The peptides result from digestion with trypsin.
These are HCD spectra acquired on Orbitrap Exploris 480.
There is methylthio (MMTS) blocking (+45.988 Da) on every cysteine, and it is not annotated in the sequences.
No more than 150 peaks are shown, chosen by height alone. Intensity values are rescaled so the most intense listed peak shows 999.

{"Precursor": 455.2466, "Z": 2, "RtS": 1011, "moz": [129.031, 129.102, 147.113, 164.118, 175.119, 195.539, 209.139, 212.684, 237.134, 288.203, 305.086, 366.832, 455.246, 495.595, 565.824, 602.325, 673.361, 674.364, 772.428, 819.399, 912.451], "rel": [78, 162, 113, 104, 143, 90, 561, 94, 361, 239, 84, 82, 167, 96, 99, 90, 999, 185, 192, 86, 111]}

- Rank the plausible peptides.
  HVAANEIR
Confidence in the match: 99%

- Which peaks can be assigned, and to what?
  y1 = 175.119 | a2 = 209.139 | b2 = 237.134 | y2 = 288.203 | parent++ = 455.246 | y5 = 602.325 | y6 = 673.361 | y6 M+1 = 674.364 | y7 = 772.428

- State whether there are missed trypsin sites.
  None were missed.

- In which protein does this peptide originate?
  Uncharacterized protein (Mp_3g16150, A0AAF6B1C5), residues 637 to 644 (not unique: other genes encoding it, 1).

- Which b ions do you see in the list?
  b2.